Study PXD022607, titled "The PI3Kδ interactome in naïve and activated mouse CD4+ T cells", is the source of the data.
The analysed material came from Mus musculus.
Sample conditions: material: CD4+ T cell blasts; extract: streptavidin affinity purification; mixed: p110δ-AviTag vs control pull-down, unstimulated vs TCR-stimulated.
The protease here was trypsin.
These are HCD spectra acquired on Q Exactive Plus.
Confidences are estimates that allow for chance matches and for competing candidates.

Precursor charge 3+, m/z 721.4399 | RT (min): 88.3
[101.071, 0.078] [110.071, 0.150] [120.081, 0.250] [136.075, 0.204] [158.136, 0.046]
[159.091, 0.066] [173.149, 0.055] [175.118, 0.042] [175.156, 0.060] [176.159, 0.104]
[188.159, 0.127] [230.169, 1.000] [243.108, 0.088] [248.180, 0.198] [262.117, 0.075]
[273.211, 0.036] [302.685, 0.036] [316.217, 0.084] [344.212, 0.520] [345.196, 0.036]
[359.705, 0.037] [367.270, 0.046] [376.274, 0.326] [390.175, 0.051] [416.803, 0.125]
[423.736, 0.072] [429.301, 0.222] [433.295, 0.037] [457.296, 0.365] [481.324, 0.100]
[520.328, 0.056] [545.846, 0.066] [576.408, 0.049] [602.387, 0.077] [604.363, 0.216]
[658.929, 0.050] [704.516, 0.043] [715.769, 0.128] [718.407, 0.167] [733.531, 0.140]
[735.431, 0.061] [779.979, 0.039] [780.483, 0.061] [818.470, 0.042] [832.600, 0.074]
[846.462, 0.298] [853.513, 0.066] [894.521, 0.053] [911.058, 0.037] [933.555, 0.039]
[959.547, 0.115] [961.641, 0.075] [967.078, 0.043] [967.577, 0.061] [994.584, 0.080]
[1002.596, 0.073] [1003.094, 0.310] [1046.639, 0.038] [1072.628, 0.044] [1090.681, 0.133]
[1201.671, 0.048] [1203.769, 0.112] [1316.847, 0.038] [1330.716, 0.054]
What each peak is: 376.274 = y1+, 733.531 = y2+, 367.270 = y2++, 832.600 = y3+, 416.803 = y3++, 961.641 = y4+, 481.324 = y4++, 1090.681 = y5+, 545.846 = y5++, 1203.769 = y6+, 602.387 = y6++, 1316.847 = y7+, 658.929 = y7++, 779.979 = y9++, 853.513 = y10++, 344.212 = b1+, 457.296 = b2+, 604.363 = b3+, 718.407 = b4+, 846.462 = b5+, 959.547 = b6+, 1072.628 = b7+, 1201.671 = b8+, 1330.716 = b9+, 316.217 = a1+, 429.301 = a2+, 818.470 = a5+, 715.769 = precursor-NH3+++, 243.108 = NQ internal, 262.117 = FN internal, 390.175 = FNQ internal, 101.071 = imm. Q, 120.081 = imm. F, 230.169 = cleaved tag, 780.483 = y9++ isotope
Likeliest peptide: (+229.16)-NIFNQIIEEVK(+229.16)K(+229.16)
Match confidence: 0.99
Modifications: a TMT 6/10/11-plex tag on the N-terminus, a TMT 6/10/11-plex tag on K11 and a TMT 6/10/11-plex tag on K12
Chemical formula: C91[13C]12H171N20[15N]3O26
Calculated monoisotopic mass: 2161.3079 Da
Mass error: -4.6 ppm
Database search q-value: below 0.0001
Measured neutral mass: 2161.298 Da
Order not fixed by the main ion series: none